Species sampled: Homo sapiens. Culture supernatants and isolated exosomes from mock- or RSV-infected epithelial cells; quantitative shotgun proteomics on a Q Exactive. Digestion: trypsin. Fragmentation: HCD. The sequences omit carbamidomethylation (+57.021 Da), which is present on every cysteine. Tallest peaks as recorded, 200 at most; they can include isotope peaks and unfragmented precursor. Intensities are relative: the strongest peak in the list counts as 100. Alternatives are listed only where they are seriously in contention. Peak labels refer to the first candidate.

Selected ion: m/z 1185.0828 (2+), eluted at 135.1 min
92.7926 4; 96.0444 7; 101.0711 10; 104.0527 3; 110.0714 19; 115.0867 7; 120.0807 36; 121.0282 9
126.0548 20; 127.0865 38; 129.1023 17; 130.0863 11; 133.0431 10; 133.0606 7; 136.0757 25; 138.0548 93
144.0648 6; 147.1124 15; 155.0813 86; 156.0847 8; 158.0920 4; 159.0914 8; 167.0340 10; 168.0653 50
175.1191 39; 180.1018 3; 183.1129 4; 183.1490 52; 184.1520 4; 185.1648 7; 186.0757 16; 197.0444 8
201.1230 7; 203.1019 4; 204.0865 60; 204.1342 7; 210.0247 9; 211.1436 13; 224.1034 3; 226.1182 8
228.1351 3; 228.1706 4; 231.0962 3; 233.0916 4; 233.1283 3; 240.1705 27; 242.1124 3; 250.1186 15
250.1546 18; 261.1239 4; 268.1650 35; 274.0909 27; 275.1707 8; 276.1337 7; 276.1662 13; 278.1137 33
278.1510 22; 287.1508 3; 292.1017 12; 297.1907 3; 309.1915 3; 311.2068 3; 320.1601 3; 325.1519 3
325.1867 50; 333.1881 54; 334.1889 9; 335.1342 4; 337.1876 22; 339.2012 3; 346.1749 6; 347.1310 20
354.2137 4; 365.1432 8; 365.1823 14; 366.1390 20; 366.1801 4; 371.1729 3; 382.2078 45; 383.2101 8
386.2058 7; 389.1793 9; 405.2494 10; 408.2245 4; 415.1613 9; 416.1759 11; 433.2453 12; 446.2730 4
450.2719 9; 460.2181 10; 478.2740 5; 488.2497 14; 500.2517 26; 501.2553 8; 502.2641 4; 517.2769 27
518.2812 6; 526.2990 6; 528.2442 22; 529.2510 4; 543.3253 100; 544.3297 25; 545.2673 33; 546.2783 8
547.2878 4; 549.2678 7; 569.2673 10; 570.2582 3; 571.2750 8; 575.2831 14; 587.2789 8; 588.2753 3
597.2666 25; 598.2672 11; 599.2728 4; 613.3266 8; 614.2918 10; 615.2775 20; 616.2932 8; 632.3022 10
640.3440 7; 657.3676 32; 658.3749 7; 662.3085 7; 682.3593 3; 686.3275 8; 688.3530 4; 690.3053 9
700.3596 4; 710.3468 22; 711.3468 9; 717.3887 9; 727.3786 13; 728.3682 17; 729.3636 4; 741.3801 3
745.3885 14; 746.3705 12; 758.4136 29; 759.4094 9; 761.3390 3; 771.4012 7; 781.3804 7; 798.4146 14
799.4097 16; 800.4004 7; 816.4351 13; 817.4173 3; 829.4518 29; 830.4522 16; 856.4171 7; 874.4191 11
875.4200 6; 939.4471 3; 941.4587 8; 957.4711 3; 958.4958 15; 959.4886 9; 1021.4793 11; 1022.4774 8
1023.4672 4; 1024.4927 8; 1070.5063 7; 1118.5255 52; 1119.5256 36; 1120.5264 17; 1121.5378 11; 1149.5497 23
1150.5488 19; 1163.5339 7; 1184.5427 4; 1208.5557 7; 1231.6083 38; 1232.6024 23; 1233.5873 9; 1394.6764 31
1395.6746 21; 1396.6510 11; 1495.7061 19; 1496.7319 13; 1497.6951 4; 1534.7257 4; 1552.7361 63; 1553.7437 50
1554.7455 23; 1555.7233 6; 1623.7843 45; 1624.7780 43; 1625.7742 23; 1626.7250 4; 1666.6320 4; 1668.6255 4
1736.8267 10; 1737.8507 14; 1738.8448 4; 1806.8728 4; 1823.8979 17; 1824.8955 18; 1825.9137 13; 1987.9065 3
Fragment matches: a2 127.0865; imm C(cam) 133.0431; imm Y 136.0757; b2 155.0813; b2 isotope 156.0847; y1-NH3 158.0920; y1 175.1191; int. SL-H2O 183.1129; int. PI-CO 183.1490; int. PI-CO isotope 184.1520; int. SL 201.1230; int. PI 211.1436; int. IN 228.1351; a3 240.1705; int. NY-CO 250.1186; b3-H2O 250.1546; b3 268.1650; y2 276.1662; int. NY 278.1137; int. PIN 325.1867; y3 333.1881; y3 isotope 334.1889; a4 354.2137; int. NYS 365.1432; b4-NH3 365.1823; b4 382.2078; b4 isotope 383.2101; int. EATN 416.1759; y4 446.2730; int. PINY 488.2497; a5 517.2769; a5 isotope 518.2812; y5-NH3 526.2990; b5-NH3 528.2442; b5-NH3 isotope 529.2510; y5 543.3253; y5 isotope 544.3297; b5 545.2673; int. PINYS 575.2831; b6-H2O 614.2918; b6-NH3 615.2775; b6 632.3022; y6-NH3 640.3440; y6 657.3676; y6 isotope 658.3749; a7 717.3887; b7-H2O 727.3786; b7-NH3 728.3682; b7 745.3885; y7 758.4136; b8-H2O 798.4146; y8 829.4518; y8 isotope 830.4522; b9-NH3 856.4171; y9-NH3 941.4587; b10-NH3 957.4711; y9 958.4958; y10 1118.5255; y10 isotope 1119.5256; y10 2nd isotope 1120.5264; y10 3rd isotope 1121.5378; y11 1231.6083; y11 isotope 1232.6024; y12 1394.6764; y12 isotope 1395.6746; y13 1495.7061; y14-H2O 1534.7257; y14 1552.7361; y14 isotope 1553.7437; y14 2nd isotope 1554.7455; y15 1623.7843; y15 isotope 1624.7780; y15 2nd isotope 1625.7742; y17-NH3 1806.8728; y17 1823.8979; y17 isotope 1824.8955; y17 2nd isotope 1825.9137
Call: GPINYSLAGTYICEATNPIGTR selected as M+1
ID confidence: 0.90
Modifications: only the fixed ones; Molecular formula: C103H162N28O34S; Calculated mass: 2367.1529 Da; Share of listed intensity explained: 58%; Order not fixed by the main ion series: G1-P2